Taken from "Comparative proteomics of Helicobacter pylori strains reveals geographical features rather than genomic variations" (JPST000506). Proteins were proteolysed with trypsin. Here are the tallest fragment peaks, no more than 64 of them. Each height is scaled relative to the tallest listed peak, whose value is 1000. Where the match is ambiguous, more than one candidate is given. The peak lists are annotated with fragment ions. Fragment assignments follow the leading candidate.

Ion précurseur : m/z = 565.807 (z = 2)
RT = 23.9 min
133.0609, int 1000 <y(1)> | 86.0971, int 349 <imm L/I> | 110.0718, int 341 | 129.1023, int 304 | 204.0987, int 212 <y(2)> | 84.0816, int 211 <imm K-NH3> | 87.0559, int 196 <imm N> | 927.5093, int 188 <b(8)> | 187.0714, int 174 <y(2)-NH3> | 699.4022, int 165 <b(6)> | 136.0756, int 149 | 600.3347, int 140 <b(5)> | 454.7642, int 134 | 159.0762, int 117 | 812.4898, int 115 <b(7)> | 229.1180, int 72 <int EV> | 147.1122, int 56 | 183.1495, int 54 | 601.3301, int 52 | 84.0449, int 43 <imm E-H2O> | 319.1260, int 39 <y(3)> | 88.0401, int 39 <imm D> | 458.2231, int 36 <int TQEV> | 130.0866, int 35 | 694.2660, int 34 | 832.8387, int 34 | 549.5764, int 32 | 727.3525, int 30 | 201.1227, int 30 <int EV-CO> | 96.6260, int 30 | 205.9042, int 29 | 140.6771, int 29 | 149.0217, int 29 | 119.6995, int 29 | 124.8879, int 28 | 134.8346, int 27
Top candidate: KLTQEVIDAN, 99%
Chemical formula: C48H83N13O18; Neutral mass: 1129.599 Da